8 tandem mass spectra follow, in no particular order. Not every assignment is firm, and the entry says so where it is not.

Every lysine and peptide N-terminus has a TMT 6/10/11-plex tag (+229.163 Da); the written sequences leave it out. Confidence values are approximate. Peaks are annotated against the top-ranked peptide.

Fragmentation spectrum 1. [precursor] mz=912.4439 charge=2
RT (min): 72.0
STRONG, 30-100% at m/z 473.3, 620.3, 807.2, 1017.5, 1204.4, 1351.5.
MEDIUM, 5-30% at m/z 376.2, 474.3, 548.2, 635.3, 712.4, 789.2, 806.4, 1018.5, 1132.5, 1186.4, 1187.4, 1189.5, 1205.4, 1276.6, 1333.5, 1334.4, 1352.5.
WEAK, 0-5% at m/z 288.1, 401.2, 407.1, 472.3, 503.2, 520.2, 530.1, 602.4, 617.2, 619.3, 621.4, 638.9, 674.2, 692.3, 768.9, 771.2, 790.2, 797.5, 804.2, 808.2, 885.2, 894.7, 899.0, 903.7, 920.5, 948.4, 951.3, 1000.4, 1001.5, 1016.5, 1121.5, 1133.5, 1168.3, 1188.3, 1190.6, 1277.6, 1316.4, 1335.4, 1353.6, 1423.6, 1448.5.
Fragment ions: no assignments
Peptide: no peptide assigned
Neutral mass: 1822.873 Da

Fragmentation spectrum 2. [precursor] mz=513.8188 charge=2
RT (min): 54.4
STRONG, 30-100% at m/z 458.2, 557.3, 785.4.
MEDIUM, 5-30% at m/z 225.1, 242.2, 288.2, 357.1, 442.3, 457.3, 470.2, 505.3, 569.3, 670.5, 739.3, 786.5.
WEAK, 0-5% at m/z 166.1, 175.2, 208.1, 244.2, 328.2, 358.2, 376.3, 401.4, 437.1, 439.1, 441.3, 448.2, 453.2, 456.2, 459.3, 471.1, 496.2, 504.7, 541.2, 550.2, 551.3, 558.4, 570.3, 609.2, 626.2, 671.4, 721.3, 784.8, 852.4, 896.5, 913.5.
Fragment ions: no assignments
Peptide: none found
Neutral mass: 1025.623 Da

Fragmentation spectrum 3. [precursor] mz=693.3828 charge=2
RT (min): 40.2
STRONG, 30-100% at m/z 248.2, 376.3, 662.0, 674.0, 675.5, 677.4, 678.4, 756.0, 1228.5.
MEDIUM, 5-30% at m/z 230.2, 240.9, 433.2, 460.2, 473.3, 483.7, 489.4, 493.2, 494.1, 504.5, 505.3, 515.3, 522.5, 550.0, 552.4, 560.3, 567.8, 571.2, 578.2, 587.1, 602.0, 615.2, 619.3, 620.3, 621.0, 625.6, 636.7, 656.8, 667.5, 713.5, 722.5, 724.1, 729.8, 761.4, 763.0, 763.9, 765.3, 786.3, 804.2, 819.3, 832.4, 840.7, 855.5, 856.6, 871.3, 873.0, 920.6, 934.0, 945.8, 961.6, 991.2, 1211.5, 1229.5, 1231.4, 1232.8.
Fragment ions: 376.3 y1 +K | 504.5 y2 +Q | 667.5 y3 +Y | 871.3 y5 +FG | 493.2 y7²⁺ +GG | 515.3 b5 | 505.3 y2 isotope
Peptide: GGGGGFGYQK
Est. probability: 0.80
Not ruled out: none in contention
Neutral mass: 1384.751 Da

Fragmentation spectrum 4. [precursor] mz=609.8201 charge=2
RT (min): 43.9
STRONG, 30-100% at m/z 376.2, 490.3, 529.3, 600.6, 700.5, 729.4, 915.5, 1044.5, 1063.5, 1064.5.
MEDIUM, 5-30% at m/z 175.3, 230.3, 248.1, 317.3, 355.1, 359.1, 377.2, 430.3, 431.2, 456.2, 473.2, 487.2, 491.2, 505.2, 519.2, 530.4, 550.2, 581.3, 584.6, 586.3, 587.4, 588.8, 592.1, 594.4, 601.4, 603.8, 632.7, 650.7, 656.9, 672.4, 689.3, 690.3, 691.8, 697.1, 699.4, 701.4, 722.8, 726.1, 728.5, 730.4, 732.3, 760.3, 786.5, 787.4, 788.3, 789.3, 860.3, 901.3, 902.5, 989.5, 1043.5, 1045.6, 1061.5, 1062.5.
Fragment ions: 175.3 y1 +R | 490.3 y3 +WE | 732.3 y5 +LE | 860.3 y6 +Q | 359.1 b1 +E | 487.2 b2 +Q | 729.4 b4 +LE | 915.5 b5 +W | 1044.5 b6 +E | 473.2 y3-NH3 | 491.2 y3 isotope | 730.4 b4 isotope | 1045.6 b6 isotope
Peptide: EQLEWER
Est. probability: 0.70
Not ruled out: none in contention
Neutral mass: 1217.626 Da

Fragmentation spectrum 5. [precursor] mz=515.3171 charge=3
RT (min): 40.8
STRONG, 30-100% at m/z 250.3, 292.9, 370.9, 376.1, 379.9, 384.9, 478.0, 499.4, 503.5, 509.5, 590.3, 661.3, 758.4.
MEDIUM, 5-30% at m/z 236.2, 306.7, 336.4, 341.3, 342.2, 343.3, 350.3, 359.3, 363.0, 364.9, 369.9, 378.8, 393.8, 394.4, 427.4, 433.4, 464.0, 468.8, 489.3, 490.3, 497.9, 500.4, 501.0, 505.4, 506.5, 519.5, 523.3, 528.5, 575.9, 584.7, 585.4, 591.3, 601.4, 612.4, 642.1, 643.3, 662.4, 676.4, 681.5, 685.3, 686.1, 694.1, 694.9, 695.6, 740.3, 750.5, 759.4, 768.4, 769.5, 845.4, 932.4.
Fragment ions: no assignments
Peptide: none found
Neutral mass: 1542.929 Da

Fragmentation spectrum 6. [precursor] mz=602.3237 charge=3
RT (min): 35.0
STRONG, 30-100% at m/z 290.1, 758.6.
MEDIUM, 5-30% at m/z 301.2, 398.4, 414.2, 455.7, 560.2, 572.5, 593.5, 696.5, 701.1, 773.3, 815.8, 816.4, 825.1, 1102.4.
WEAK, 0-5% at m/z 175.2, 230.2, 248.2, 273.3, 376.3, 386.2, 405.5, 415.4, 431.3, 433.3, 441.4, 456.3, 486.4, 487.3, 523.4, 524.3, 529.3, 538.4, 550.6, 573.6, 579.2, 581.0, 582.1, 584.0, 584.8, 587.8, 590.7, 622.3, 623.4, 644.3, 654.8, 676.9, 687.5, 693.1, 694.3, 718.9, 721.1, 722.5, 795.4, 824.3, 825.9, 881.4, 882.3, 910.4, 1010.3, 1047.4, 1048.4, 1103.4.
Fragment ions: no assignments
Peptide: unassigned
Neutral mass: 1803.949 Da

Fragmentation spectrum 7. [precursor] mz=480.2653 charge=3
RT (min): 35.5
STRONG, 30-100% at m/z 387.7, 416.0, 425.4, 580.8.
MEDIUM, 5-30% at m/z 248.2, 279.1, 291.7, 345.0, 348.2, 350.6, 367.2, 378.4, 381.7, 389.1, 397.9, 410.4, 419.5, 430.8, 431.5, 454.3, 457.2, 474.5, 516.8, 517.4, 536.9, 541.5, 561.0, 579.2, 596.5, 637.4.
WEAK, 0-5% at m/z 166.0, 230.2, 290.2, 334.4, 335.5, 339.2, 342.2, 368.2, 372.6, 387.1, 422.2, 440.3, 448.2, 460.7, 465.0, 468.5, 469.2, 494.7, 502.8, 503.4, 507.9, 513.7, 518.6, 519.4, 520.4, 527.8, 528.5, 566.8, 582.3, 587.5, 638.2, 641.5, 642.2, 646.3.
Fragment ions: no assignments
Peptide: not identified
Neutral mass: 1437.774 Da

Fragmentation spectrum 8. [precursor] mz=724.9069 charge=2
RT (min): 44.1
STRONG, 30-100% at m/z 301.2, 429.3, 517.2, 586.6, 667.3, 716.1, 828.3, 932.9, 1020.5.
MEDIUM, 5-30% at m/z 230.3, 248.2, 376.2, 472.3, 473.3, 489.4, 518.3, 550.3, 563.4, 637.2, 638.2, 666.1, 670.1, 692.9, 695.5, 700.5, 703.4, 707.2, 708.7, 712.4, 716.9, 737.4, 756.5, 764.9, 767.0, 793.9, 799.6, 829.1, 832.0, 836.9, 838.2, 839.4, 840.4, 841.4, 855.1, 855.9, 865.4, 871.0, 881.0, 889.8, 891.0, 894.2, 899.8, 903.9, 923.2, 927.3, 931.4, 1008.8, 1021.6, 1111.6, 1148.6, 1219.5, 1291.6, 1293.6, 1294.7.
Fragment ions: 737.4 y7 | 1020.5 y10 +PSV | 1148.6 y11 +Q | 301.2 b1 +A | 429.3 b2 +Q | 712.4 b5 +PSV | 799.6 b6 +S | 1111.6 b10 | 695.5 b5-NH3 | 716.1 p-H2O²⁺ | 1021.6 y10 isotope
Peptide: AQPSVSLGAAYR
Est. probability: 0.85
Not ruled out: none in contention
PTMs: only the fixed ones; Error: +0.4 ppm; Protein: RNA-binding protein 14 (RBM14, Q96PK6); Neutral mass: 1447.799 Da; Order taken from the database: P3-V5, L7-A10, Y11-R12

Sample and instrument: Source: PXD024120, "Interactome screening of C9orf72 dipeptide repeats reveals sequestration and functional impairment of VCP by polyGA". Organism of origin: Homo sapiens. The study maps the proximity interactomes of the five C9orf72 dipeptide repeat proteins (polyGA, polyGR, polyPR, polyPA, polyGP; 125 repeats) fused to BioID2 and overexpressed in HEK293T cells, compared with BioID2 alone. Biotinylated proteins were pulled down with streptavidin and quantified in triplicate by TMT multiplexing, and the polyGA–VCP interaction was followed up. Biotin labelling of BioID2-DPR expressing HEK293T cells, streptavidin bead pull-down, on-bead trypsin digestion, C18 desalting, TMT labelling; 50 cm EASY-spray column, Orbitrap Fusion Lumos, MultiNotch MS3. Sample conditions: strain: HEK293T; material: cells; extract: streptavidin pull-down of biotinylated proteins; mixed conditions: BioID2 alone, BioID2-polyGP, -polyGA, -polyPA, -polyGR, -polyPR, pools. The proteins were cleaved with trypsin. Data were collected with CID fragmentation on Orbitrap Fusion Lumos. Fragment tolerance: 0.5 m/z.